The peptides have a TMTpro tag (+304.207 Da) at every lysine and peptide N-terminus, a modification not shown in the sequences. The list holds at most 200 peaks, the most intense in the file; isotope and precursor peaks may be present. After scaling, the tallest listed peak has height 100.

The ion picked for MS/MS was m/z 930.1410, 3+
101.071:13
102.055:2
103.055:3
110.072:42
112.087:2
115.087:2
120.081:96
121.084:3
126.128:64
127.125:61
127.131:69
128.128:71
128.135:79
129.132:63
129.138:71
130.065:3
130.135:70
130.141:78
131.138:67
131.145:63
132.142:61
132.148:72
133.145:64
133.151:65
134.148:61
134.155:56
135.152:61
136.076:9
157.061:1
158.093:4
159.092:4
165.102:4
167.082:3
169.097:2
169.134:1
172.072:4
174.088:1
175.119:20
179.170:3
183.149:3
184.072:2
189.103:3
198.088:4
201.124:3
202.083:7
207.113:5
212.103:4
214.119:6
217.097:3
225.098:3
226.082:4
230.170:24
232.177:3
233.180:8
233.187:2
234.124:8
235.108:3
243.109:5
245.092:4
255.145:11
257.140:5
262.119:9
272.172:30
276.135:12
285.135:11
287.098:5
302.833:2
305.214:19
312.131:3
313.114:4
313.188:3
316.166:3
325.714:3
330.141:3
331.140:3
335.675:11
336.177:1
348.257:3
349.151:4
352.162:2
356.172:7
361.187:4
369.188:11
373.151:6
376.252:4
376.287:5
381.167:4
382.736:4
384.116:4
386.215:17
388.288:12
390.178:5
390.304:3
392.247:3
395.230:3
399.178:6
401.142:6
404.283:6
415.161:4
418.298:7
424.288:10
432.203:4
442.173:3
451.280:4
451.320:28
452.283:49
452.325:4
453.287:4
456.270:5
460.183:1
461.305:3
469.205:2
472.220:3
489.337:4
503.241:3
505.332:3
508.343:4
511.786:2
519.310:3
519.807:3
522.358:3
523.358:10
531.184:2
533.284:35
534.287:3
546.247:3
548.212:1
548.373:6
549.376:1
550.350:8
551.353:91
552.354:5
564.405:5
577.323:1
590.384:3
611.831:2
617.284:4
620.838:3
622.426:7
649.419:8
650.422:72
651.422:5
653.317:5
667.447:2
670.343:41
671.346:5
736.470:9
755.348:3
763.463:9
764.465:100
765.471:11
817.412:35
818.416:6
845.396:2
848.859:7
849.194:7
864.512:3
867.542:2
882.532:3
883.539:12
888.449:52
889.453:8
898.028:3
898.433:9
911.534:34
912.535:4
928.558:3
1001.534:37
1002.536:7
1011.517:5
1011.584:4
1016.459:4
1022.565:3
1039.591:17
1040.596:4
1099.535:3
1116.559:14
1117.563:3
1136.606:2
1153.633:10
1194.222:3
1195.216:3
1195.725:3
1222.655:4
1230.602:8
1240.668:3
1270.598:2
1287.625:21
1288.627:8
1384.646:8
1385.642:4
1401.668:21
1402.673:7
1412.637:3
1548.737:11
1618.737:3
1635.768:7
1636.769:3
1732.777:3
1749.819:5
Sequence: FVVNFQNSFNGNDIAFHFNPR
Assignment confidence: 0.99
Modified residues: only the fixed ones; Chemical formula: C123[13C]7H183N33[15N]2O34; Mass error: +6.1 ppm; Intensity explained: 87%; Backbone bonds with an ion: 20 of 20; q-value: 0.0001; Protein's organism: Mus musculus; Order not fixed by the main ion series: none
Fragment matches:
175.119	y1
272.172	y2
386.215	y3
533.284	y4
670.343	y5
335.675	y5^2
817.412	y6
888.449	y7
1001.534	y8
1116.559	y9
1230.602	y10
1287.625	y11
1401.668	y12
1548.737	y13
1635.768	y14
1749.819	y15
452.283	b1
551.353	b2
650.422	b3
764.465	b4
911.534	b5
1039.591	b6
1153.633	b7
1240.668	b8
158.093	y1-NH3
255.145	y2-NH3
369.188	y3-NH3
653.317	y5-NH3
1099.535	y9-NH3
1270.598	y11-NH3
1384.646	y12-NH3
1618.737	y14-NH3
1732.777	y15-NH3
1022.565	b6-NH3
1136.606	b7-NH3
1222.655	b8-H2O
424.288	a1
523.358	a2
622.426	a3
736.470	a4
883.539	a5
172.072	internal NG
174.088	internal NS-CO
184.072	internal NS-H2O
202.083	internal NS
207.113	internal SF-CO
212.103	internal NP
214.119	internal VN
217.097	internal SF-H2O
234.124	internal NF-CO
235.108	internal SF
243.109	internal QN
257.140	internal FH-CO
262.119	internal NF
276.135	internal FQ
285.135	internal FH
287.098	internal GND
312.131	internal QNS-H2O
313.188	internal VVN
330.141	internal QNS
331.140	internal NSF-H2O
349.151	internal NSF
356.172	internal AFH
361.187	internal VNF
390.178	internal NFQ
399.178	internal HFN
401.142	internal NGND
432.203	internal FHF
503.241	internal AFHF
546.247	internal FHFN
101.071	immonium Q
110.072	immonium H
112.087	immonium R-NH3
120.081	immonium F
305.214	tag ion
126.128	reporter
127.125	reporter
127.131	reporter
128.128	reporter
128.135	reporter
129.132	reporter
129.138	reporter
130.135	reporter
130.141	reporter
131.138	reporter
131.145	reporter
132.142	reporter
132.148	reporter
133.145	reporter
133.151	reporter
134.148	reporter
134.155	reporter
135.152	reporter
121.084	immonium F iso1
336.177	y5^2 iso1
453.287	b1 iso1
534.287	y4 iso1
552.354	b2 iso1
651.422	b3 iso1
671.346	y5 iso1
765.471	b4 iso1
818.416	y6 iso1
889.453	y7 iso1
912.535	b5 iso1
1002.536	y8 iso1
1040.596	b6 iso1
1117.563	y9 iso1
1288.627	y11 iso1
1385.642	y12-NH3 iso1
1402.673	y12 iso1
1636.769	y14 iso1

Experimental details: The sample was prepared from Mus musculus. The study examines how protein solubility changes in mouse liver with age, profiling soluble and insoluble (insolubilome) protein fractions. Liver tissue fractions from mice of different ages were TMT 18-plex labelled, pooled and fractionated, so each run holds all conditions. The sample: run type: fraction series; material: liver; fraction: 15. The peptides result from digestion with trypsin. MS instrument: Orbitrap Exploris 480 | fragmentation: HCD.